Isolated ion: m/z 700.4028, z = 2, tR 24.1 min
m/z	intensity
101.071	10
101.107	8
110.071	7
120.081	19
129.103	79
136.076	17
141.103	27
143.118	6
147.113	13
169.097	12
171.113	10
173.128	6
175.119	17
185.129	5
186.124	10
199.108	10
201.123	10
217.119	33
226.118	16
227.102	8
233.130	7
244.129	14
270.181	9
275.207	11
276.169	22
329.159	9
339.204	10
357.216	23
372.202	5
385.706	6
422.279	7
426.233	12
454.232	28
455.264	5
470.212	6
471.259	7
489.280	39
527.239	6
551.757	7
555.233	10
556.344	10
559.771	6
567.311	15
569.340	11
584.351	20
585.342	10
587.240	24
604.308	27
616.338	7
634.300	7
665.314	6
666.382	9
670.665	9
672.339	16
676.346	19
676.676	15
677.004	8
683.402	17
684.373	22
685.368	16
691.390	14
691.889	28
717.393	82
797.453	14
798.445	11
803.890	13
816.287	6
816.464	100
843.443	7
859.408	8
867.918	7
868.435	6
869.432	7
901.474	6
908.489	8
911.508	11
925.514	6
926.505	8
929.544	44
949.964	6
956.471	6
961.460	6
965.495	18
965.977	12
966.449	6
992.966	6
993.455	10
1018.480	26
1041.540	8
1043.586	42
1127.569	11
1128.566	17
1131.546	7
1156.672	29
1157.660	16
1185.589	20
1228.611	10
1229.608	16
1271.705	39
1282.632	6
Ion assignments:
- a1, 101.11
- y1, 175.12
- b2-18, 226.12
- b2-17, 227.10
- b2, 244.13
- b3-18, 339.20
- b3, 357.22
- b4-17, 454.23
- b4, 471.26
- y4, 489.28
- a5, 556.34
- b5-17, 567.31
- b5, 584.35
- y5, 604.31
- b6-17, 666.38
- b6, 683.40
- p-18^2+, 691.39
- p-17^2+, 691.89
- y6, 717.39
- y7-18, 798.45
- y7, 816.46
- b8, 911.51
- y8, 929.54
- y9, 1043.59
- y10, 1156.67
- y11, 1271.71
Peptide: KDLNLVLDTNVR, 99%
PTMs: none
Precursor mass error: +5.7 ppm
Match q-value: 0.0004

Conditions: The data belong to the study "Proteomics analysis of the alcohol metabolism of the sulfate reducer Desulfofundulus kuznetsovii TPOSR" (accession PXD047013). In terms of species, the sample is from Desulfofundulus sp. TPOSR. Conditions of this sample: strain: TPOSR (DSM 110707); genome: GCF_011393055.1; material: cells; treatment: methanol (20 mM) as electron donor; time: mid-exponential phase. The digest was prepared with trypsin. Spectra were acquired by HCD fragmentation; the instrument was Orbitrap Exploris 480.